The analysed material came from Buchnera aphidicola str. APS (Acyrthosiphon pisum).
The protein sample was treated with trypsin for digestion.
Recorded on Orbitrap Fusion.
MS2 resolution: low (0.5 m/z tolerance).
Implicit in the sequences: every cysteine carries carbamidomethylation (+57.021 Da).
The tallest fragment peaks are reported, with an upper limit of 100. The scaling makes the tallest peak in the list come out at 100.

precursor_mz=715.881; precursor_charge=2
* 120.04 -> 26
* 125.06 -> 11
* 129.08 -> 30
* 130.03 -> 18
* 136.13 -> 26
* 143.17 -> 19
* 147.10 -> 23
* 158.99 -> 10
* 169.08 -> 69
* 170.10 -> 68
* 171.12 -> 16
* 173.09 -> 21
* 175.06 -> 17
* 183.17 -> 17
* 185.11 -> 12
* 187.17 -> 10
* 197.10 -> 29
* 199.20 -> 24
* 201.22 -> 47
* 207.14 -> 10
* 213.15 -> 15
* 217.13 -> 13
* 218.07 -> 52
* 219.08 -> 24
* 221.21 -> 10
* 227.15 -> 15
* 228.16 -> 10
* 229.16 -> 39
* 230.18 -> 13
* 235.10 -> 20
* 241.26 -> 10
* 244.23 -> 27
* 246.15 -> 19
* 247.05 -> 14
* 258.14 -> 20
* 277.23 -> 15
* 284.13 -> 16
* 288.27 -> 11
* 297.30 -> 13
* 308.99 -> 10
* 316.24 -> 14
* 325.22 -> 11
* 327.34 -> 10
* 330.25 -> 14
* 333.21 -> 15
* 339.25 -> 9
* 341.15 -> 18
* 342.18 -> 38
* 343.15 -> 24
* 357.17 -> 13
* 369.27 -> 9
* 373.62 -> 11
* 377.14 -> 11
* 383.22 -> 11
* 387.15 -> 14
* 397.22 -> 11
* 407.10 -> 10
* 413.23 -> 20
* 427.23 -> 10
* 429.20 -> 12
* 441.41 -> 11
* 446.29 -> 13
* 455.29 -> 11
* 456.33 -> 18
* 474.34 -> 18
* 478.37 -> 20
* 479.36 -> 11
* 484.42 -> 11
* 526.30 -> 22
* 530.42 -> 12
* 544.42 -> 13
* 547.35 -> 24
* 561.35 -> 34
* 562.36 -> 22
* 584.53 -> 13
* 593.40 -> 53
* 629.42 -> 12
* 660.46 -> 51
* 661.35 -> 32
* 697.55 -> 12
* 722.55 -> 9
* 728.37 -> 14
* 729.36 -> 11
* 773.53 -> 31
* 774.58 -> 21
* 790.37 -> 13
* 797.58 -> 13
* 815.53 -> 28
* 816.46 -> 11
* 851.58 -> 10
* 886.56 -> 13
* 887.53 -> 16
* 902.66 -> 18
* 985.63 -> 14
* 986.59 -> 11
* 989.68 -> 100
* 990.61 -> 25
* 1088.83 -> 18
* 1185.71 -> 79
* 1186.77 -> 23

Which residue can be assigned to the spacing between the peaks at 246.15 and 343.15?
Gap of 97.00 observed, consistent with residue mass 97.05 for proline (P).

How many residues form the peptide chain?
Residue count: 13.

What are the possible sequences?
  NMPVSELITLGEK, probability 0.99

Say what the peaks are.
147.10 y1; 333.21 y3; 446.29 y4; 547.35 y5; 660.46 y6; 773.53 y7; 902.66 y8; 989.68 y9; 1185.71 y11; 593.40 y11++; 246.15 b2; 343.15 b3; 985.63 b9; 258.14 y2-H2O; 316.24 y3-NH3; 229.16 b2-NH3; 325.22 b3-H2O; 218.07 a2; 990.61 y9 isotope; 1186.77 y11 isotope

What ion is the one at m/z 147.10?
m/z 147.10 = y1; the last residue (K), charge 1+.

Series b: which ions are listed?
b2, b3 and b9.

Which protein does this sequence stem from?
Transcription termination factor Rho (rho, P57652), residues 8 to 20.